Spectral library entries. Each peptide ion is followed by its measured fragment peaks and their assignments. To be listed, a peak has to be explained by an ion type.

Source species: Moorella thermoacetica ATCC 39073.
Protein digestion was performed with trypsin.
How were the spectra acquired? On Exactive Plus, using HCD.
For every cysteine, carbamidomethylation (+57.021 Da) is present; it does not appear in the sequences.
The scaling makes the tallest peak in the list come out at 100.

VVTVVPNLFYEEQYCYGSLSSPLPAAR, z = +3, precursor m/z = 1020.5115
#1 212.10 14 = int PN
#2 246.16 6 = y_2
#3 282.18 40 = b_3-H2O
#4 296.11 6 = int YC-CO
#5 300.19 33 = b_3
#6 324.10 6 = int YC
#7 325.19 20 = int PNL
#8 371.26 12 = a_4
#9 381.12 5 = int CYG
#10 381.25 49 = b_4-H2O
#11 397.22 8 = y_4-NH3
#12 399.26 55 = b_4
#13 414.24 46 = y_4
#14 470.33 5 = a_5
#15 480.32 14 = b_5-H2O
#16 498.33 18 = b_5
#17 550.21 5 = int YEEQ
#18 624.38 72 = y_6
#19 635.32 8 = int PNLFY
#20 711.41 61 = y_7
#21 764.36 11 = int PNLFYE
#22 798.44 100 = y_8
#23 822.50 6 = b_8
#24 911.53 26 = y_9
#25 969.57 5 = b_9
#26 998.57 20 = y_10
#27 1037.57 4 = y_11-H2O
#28 1055.58 56 = y_11
#29 1218.64 31 = y_12
#30 1360.66 4 = y_13-H2O
#31 1378.68 24 = y_13
#32 1541.74 17 = y_14
#33 1669.79 7 = y_15
#34 1798.83 5 = y_16
#35 1927.87 5 = y_17
#36 2090.93 5 = y_18
Confidence: confident

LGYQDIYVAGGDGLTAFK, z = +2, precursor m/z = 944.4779
#1 136.08 84 = immonium Y
#2 147.11 13 = y_1
#3 201.12 11 = int DI-CO
#4 229.12 11 = int DI
#5 244.09 29 = int QD
#6 292.13 24 = int YQ
#7 294.18 24 = y_2
#8 334.18 16 = b_3
#9 349.15 13 = int GYQ
#10 357.18 13 = int QDI
#11 365.22 17 = y_3
#12 392.18 10 = int DIY
#13 407.16 24 = int YQD
#14 462.23 12 = b_4
#15 464.18 22 = int GYQD
#16 466.27 32 = y_4
#17 520.24 11 = int YQDI
#18 559.25 15 = b_5-H2O
#19 560.24 9 = b_5-NH3
#20 577.26 39 = b_5
#21 636.37 38 = y_6
#22 662.35 12 = a_6
#23 690.35 13 = b_6
#24 751.40 9 = y_7
#25 808.42 18 = y_8
#26 865.44 70 = y_9
#27 936.48 96 = y_10
#28 1035.55 63 = y_11
#29 1198.61 100 = y_12
#30 1311.70 19 = y_13
#31 1426.72 29 = y_14
Confidence: confident

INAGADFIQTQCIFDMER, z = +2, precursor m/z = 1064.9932
#1 158.09 6 = y_1-NH3
#2 175.12 27 = y_1
#3 186.09 10 = int NA
#4 211.11 6 = b_2-NH3
#5 228.13 35 = b_2
#6 243.11 11 = int NAG
#7 244.09 6 = int GAD
#8 263.10 5 = int DF
#9 299.17 13 = b_3
#10 304.16 10 = y_2
#11 314.14 16 = int NAGA
#12 315.13 17 = int AGAD
#13 339.16 7 = b_4-NH3
#14 356.19 6 = b_4
#15 391.16 7 = int GADF
#16 410.20 6 = b_5-NH3
#17 435.20 52 = y_3
#18 504.24 7 = int DFIQ
#19 524.24 6 = b_6-H2O
#20 525.23 10 = b_6-NH3
#21 542.25 8 = b_6
#22 550.23 26 = y_4
#23 661.33 6 = a_7
#24 671.31 5 = b_7-H2O
#25 672.30 27 = b_7-NH3
#26 689.32 12 = b_7
#27 697.29 37 = y_5
#28 785.38 9 = b_8-NH3
#29 802.40 5 = b_8
#30 810.38 14 = y_6
#31 970.41 32 = y_7
#32 1081.44 10 = y_8-NH3
#33 1098.47 29 = y_8
#34 1199.51 70 = y_9
#35 1309.56 20 = y_10-H2O
#36 1310.55 36 = y_10-NH3
#37 1327.57 100 = y_10
#38 1440.66 56 = y_11
#39 1587.72 35 = y_12
#40 1702.75 33 = y_13
#41 1773.79 8 = y_14
#42 1830.80 16 = y_15
#43 1901.85 8 = y_16
Confidence: confident

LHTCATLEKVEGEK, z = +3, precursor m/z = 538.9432
#1 129.10 85 = y_1-H2O
#2 130.09 34 = y_1-NH3
#3 147.11 38 = y_1
#4 223.16 30 = a_2
#5 239.11 9 = int HT
#6 251.15 100 = b_2
#7 258.14 8 = y_2-H2O
#8 262.09 17 = int TC
#9 333.12 10 = int TCA
#10 333.18 30 = y_3
#11 345.19 11 = y_6^2+
#12 352.20 8 = b_3
#13 444.21 11 = y_4-H2O
#14 462.22 24 = y_4
#15 501.25 42 = y_13^3+
#16 532.94 14 = precursor-H2O^3+
#17 543.28 10 = y_5-H2O
#18 561.29 42 = y_5
#19 565.26 9 = b_5-H2O
#20 583.27 15 = b_5
#21 632.31 11 = y_11^2+
#22 666.30 22 = b_6-H2O
#23 673.84 8 = y_12-H2O^2+
#24 682.84 36 = y_12^2+
#25 684.31 17 = b_6
#26 689.38 33 = y_6
#27 751.37 8 = y_13^2+
#28 779.38 9 = b_7-H2O
#29 800.42 9 = y_7-H2O
#30 818.43 33 = y_7
#31 931.51 16 = y_8
#32 1032.55 17 = y_9
#33 1103.59 19 = y_10
Confidence: confident

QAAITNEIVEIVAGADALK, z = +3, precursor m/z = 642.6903
#1 147.11 48 = y_1
#2 183.08 88 = b_2-NH3
#3 260.20 34 = y_2
#4 331.23 71 = y_3
#5 446.26 15 = y_4
#6 574.32 100 = y_6
#7 645.35 99 = y_7
#8 710.34 22 = b_7-H2O
#9 711.33 46 = b_7-NH3
#10 728.36 63 = b_7
#11 744.42 76 = y_8
#12 823.43 18 = b_8-H2O
#13 841.44 32 = b_8
#14 857.51 32 = y_9
#15 986.55 37 = y_10
#16 1069.55 25 = b_10
Confidence: confident